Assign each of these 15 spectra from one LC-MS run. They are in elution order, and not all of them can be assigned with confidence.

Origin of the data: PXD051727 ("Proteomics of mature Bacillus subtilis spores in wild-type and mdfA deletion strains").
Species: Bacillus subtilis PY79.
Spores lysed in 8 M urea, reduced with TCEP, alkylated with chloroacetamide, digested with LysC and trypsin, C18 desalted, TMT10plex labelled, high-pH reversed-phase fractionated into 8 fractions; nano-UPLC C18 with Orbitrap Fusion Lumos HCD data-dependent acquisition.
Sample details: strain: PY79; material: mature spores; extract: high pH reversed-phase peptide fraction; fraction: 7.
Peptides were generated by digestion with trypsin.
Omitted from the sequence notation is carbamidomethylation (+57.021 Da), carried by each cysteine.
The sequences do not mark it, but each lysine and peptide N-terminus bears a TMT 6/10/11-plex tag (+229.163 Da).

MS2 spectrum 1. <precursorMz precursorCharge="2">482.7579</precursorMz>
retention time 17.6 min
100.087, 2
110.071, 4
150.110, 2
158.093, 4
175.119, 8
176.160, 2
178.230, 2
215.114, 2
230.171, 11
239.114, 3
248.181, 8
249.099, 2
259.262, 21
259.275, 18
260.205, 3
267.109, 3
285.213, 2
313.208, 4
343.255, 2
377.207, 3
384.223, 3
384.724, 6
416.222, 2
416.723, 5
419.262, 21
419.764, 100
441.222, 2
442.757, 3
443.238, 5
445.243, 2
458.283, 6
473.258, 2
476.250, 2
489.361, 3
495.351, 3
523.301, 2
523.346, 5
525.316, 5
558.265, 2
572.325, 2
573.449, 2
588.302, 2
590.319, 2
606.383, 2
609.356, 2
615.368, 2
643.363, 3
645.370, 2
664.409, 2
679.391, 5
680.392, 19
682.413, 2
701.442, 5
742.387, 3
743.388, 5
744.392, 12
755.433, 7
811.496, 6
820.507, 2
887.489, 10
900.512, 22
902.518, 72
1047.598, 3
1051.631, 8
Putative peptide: no peptide assigned

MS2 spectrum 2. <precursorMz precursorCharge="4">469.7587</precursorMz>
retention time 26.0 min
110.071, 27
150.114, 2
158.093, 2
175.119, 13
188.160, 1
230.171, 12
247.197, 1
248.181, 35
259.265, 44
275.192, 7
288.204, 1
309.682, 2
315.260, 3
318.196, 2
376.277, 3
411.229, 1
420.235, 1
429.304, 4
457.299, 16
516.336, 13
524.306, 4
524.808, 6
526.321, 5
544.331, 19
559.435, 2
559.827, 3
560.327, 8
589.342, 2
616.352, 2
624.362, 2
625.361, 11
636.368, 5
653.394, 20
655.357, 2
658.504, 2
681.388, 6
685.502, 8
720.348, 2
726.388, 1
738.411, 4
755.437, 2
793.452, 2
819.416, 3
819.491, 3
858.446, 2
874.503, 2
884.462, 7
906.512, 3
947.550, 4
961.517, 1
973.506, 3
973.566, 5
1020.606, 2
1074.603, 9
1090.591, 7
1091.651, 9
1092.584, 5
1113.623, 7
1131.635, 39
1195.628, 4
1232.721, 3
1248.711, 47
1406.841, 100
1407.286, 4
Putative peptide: not identified

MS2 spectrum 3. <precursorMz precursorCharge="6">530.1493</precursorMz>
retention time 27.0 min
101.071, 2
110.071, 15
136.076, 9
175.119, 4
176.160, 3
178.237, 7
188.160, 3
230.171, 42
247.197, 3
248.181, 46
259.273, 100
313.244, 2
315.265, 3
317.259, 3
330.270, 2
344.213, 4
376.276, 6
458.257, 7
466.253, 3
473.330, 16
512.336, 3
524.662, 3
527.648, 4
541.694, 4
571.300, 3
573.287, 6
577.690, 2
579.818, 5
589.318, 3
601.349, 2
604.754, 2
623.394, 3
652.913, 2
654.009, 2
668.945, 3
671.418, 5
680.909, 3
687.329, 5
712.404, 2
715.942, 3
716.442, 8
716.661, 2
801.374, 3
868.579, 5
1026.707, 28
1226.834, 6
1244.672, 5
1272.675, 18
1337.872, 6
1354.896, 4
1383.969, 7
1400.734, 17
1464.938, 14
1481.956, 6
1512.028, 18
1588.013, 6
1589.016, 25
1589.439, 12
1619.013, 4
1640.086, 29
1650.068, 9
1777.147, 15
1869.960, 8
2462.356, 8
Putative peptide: NNNNNKNQHQQKPVKPK (high, 90%)
PTMs: only the fixed ones | Bond coverage: 9 of 16 | Organism: Bacillus subtilis | Stretches of unproven order: N3-Q8, P13-K15
Fragment matches: 101.071 immonium Q | 110.071 immonium H | 230.171 intact tag | 344.213 b1 | 376.276 y1 | 458.257 b2 | 473.330 y2 | 1026.707 y5 | 1383.969 y6 | 1512.028 y7 | 1640.086 y8 | 1777.147 y9

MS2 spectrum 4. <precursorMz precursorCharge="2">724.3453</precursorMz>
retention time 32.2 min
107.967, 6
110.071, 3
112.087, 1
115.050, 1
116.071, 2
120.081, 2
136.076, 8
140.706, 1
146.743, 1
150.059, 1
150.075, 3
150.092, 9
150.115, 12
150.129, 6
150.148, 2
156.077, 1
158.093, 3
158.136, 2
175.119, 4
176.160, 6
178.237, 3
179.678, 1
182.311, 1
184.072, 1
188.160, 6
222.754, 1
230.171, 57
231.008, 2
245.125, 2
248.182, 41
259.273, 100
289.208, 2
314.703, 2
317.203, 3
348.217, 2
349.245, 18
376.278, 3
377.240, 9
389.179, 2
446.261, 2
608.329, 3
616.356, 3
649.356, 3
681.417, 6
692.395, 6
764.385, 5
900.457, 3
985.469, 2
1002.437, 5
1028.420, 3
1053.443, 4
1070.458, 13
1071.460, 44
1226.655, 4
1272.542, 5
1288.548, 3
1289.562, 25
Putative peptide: unknown

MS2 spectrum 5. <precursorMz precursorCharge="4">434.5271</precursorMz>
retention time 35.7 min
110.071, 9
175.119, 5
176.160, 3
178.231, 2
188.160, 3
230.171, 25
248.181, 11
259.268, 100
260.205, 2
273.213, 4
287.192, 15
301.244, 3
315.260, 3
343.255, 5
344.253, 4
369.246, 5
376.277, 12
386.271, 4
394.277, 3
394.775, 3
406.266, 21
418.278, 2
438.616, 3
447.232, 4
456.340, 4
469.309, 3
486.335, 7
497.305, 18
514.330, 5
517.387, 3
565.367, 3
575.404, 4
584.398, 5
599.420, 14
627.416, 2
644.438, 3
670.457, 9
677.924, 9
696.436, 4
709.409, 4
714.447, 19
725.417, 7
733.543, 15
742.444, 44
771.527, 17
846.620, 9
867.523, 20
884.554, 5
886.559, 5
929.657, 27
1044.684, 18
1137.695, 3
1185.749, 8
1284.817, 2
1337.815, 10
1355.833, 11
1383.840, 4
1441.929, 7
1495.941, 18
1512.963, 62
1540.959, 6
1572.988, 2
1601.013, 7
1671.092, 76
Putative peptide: RQIDM[+15.9949]LKK (very high, 99%)
PTMs: oxidation on M5 | Bond coverage: 7 of 7 | Organism: Bacillus subtilis | Stretches of unproven order: none
Fragment matches: 230.171 intact tag | 376.277 y1 | 386.271 b1 | 486.335 a2 | 497.305 b2-NH3 | 514.330 b2 | 599.420 a3 | 627.416 b3 | 714.447 a4 | 725.417 b4-NH3 | 733.543 y2 | 742.444 b4 | 846.620 y3 | 929.657 y4-CH4SO | 1044.684 y5-CH4SO

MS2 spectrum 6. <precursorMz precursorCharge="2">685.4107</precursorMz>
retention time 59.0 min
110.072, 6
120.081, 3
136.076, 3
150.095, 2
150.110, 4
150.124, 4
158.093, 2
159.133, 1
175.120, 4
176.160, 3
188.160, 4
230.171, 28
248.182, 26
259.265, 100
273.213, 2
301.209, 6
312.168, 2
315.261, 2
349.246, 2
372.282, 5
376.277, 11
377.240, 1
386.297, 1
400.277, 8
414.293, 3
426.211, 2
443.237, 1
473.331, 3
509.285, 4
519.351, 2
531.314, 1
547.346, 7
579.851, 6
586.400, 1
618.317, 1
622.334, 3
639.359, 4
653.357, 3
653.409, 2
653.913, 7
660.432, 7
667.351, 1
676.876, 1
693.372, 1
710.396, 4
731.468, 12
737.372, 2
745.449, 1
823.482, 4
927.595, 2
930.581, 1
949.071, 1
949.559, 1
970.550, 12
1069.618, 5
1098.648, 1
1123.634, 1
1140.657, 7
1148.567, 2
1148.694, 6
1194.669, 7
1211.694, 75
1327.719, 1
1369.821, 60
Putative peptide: unassigned

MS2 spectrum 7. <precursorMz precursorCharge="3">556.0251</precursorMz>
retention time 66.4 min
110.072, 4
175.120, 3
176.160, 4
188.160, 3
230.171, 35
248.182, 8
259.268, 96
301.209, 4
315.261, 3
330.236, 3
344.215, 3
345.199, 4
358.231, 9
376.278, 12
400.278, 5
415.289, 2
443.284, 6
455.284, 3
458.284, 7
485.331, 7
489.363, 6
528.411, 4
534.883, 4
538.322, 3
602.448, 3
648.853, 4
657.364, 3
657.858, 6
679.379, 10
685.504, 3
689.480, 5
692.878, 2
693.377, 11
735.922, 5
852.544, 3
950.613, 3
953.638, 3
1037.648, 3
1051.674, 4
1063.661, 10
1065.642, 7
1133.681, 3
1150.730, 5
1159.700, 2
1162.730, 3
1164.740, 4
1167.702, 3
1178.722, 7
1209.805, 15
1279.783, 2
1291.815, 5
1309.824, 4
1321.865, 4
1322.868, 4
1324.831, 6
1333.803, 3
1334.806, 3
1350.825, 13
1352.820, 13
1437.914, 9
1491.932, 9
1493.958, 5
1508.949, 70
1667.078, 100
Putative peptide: none found

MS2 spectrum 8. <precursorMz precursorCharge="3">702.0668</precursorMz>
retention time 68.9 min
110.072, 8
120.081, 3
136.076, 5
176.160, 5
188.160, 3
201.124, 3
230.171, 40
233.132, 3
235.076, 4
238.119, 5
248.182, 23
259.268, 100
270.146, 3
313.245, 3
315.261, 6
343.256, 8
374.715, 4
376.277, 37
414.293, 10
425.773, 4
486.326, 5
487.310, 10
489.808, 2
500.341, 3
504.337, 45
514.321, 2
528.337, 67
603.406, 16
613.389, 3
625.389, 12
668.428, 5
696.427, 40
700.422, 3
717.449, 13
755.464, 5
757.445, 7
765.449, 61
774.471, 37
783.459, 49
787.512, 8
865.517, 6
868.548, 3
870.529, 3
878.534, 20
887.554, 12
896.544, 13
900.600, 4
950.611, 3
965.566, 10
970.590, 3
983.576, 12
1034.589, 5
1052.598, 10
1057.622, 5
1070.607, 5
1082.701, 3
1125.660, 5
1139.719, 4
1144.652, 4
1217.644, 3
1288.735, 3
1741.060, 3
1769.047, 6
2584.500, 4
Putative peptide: KDYIFYYNYK (very low, 25%)
Fragment matches: 120.081 immonium F | 136.076 immonium Y | 230.171 intact tag | 376.277 y1 | 489.808 b4++ | 865.517 b3 | 1052.598 parent++ | 1125.660 b5 | 1288.735 b6

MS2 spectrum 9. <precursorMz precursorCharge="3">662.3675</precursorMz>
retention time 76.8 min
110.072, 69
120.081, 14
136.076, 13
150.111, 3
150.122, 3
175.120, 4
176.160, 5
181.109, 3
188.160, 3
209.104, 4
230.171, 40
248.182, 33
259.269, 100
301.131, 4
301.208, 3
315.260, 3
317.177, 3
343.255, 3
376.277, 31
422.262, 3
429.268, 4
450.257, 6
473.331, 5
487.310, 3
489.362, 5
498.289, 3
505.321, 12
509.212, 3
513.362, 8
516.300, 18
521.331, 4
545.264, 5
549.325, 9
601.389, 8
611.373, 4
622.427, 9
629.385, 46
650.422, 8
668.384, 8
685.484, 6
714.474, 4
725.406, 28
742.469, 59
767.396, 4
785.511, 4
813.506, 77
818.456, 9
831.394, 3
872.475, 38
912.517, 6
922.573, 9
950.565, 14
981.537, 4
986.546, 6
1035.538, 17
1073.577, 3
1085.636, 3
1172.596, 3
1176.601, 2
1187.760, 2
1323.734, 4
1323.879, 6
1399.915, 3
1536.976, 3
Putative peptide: AQSLLAHYFGYEK (very high, 99%)
PTMs: only the fixed ones | Bond coverage: 12 of 12 | Organism: Bacillus subtilis | Stretches of unproven order: none
Fragment matches: 110.072 immonium H | 120.081 immonium F | 136.076 immonium Y | 181.109 int AH-CO | 209.104 int AH | 230.171 intact tag | 301.131 int HY | 301.208 b1 | 376.277 y1 | 429.268 b2 | 487.310 y2-H2O | 498.289 b3-H2O | 505.321 y2 | 516.300 b3 | 601.389 a4 | 611.373 b4-H2O | 629.385 b4 | 668.384 y3 | 714.474 a5 | 725.406 y4 | 742.469 b5 | 785.511 a6 | 813.506 b6 | 872.475 y5 | 922.573 a7 | 950.565 b7 | 1035.538 y6 | 1172.596 y7

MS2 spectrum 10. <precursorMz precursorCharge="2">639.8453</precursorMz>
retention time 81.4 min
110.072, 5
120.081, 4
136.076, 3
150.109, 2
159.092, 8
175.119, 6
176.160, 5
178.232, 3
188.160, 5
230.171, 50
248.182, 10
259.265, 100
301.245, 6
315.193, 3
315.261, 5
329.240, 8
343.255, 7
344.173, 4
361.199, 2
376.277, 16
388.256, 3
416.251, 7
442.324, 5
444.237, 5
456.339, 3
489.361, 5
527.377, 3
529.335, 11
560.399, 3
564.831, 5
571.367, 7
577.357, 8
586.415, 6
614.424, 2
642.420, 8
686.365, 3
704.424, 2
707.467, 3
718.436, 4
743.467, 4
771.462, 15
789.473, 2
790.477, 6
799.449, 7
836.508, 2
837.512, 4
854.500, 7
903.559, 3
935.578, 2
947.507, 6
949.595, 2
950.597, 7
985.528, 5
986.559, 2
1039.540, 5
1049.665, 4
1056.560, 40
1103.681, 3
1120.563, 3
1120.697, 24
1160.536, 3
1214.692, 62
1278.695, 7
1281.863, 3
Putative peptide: WLIEM[+15.9949]WR (high, 90%)
PTMs: oxidation on M5 | Bond coverage: 6 of 6 | Organism: Bacillus subtilis | Stretches of unproven order: none
Fragment matches: 159.092 immonium W | 175.119 y1 | 230.171 intact tag | 344.173 y2-NH3 | 361.199 y2 | 388.256 a1 | 416.251 b1 | 444.237 y3-CH4SO | 529.335 b2 | 614.424 a3 | 642.420 b3 | 686.365 y5-CH4SO | 743.467 a4 | 771.462 b4 | 799.449 y6-CH4SO | 854.500 b5-CH4SO | 1278.695 parent
Probable second peptide in the scan: VLEFALK (2+, m/z 639.42): 376.277 y1 | 442.324 b2 | 489.361 y2 | 560.399 y3 | 571.367 b3 | 707.467 y4 | 718.436 b4 | 789.473 b5 | 836.508 y5 | 949.595 y6

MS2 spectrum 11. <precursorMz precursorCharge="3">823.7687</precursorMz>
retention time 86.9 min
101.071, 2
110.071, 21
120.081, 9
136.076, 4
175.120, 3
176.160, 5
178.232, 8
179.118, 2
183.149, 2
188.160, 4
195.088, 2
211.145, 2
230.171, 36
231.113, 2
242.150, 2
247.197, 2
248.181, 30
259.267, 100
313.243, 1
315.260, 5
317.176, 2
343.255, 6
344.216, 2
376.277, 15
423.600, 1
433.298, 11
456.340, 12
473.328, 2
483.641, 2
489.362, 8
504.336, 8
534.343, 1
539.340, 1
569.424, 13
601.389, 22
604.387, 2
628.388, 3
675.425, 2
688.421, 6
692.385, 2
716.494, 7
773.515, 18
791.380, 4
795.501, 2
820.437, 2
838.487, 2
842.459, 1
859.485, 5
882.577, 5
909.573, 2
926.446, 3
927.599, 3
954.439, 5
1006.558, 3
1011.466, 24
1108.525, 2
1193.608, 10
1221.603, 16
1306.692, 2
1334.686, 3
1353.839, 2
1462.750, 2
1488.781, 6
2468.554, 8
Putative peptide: no reliable match

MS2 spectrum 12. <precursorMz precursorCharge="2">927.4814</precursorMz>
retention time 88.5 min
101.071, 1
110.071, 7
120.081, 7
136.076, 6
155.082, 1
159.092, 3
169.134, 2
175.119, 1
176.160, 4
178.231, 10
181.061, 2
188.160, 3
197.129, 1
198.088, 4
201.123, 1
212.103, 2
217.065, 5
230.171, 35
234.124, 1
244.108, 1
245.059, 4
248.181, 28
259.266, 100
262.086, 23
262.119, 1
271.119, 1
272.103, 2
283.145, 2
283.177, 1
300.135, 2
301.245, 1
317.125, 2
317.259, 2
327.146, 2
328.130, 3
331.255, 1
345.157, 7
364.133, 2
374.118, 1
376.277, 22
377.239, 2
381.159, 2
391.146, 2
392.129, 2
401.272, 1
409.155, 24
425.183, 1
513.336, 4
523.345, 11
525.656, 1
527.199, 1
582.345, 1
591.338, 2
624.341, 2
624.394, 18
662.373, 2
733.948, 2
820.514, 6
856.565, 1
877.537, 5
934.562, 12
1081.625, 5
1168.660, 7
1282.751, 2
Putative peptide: no reliable match

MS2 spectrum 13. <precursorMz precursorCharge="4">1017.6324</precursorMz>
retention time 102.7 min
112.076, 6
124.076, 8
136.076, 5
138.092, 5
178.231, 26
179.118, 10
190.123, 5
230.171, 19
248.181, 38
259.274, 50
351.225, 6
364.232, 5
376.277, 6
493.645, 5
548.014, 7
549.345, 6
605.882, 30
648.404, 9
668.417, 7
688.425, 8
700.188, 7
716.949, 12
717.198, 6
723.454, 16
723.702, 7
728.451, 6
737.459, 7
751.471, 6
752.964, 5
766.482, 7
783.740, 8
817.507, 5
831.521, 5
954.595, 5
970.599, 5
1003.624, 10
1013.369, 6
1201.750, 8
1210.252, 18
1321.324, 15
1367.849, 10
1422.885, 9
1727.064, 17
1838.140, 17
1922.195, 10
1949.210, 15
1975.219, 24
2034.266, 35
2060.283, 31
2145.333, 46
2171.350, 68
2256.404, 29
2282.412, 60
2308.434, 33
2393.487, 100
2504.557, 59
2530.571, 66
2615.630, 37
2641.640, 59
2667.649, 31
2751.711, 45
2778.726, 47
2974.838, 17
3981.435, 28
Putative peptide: not identified

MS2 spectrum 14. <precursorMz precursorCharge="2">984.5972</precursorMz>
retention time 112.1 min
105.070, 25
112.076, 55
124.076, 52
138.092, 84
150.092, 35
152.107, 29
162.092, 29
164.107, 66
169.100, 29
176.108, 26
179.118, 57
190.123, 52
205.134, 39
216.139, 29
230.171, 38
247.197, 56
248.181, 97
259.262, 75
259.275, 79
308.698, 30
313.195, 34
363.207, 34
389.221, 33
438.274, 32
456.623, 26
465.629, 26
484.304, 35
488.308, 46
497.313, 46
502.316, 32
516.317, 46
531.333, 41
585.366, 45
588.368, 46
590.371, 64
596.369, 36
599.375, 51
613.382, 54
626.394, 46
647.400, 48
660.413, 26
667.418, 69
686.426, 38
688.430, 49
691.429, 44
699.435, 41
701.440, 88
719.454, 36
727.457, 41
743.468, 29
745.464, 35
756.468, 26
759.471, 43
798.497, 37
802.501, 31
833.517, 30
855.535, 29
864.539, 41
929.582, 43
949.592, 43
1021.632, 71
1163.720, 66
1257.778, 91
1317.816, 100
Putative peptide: unidentified

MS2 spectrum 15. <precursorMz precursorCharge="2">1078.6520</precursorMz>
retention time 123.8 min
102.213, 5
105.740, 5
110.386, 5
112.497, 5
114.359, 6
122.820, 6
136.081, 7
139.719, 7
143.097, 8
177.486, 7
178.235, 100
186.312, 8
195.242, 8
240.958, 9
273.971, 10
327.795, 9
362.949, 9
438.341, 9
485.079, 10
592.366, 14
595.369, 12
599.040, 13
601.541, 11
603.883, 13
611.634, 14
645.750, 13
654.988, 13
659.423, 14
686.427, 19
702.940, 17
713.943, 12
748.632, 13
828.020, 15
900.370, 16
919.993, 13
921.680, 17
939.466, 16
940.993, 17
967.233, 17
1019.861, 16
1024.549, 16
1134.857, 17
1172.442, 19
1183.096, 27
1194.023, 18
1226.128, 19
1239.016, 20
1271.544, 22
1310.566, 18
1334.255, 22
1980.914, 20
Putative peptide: unidentified